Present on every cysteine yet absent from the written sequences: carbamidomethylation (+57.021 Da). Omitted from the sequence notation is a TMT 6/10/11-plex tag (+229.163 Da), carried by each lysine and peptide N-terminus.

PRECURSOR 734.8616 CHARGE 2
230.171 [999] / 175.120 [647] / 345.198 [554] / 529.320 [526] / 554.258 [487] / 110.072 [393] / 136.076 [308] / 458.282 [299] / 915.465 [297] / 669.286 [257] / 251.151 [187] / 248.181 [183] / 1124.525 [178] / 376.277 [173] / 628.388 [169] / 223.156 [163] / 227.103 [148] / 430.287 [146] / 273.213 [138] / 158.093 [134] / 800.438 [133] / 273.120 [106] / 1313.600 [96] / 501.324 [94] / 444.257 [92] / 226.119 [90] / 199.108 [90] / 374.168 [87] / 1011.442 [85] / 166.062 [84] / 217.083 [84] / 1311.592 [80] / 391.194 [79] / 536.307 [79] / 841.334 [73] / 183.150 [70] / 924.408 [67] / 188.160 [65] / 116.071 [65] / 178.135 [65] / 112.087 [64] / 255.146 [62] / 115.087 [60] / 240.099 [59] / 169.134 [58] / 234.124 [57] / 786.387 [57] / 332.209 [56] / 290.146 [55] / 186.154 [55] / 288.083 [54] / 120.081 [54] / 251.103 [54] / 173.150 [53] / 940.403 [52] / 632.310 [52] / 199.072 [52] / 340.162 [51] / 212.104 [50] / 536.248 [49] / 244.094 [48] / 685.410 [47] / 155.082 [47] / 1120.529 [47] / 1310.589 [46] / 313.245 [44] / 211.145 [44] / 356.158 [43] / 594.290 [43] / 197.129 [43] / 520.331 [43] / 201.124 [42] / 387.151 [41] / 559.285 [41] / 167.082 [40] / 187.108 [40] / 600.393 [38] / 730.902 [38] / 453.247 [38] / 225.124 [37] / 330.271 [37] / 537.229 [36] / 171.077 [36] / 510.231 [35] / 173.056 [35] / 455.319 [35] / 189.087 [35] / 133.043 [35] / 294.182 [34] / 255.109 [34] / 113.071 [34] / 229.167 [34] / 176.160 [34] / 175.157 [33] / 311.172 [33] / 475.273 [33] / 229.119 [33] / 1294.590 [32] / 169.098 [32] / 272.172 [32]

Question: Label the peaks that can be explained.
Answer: imm. R-NH3 (112.09) | imm. Y (136.08) | y1-NH3 (158.09) | internal GD (173.06) | y1 (175.12) | internal TN(+0.98)-CO (189.09) | internal TN(+0.98)-H2O (199.07) | internal TN(+0.98) (217.08) | cleaved tag (230.17) | y2-NH3 (273.12) | internal GDD (288.08) | y2 (290.15) | b1 (345.20) | y3-NH3 (374.17) | internal VGDD (387.15) | y3 (391.19) | a2 (430.29) | b2 (458.28) | a3 (501.32) | b3 (529.32) | y4-H2O (536.25) | y4-NH3 (537.23) | y4 (554.26) | a4 (600.39) | b4 (628.39) | y5 (669.29) | b5 (685.41) | b6 (800.44) | y7 (841.33) | b7 (915.47) | y8 (940.40) | y9 (1011.44) | y10 (1124.53)

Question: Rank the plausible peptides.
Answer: DLAVGDDYTN(+0.98)R
Probability correct: 99%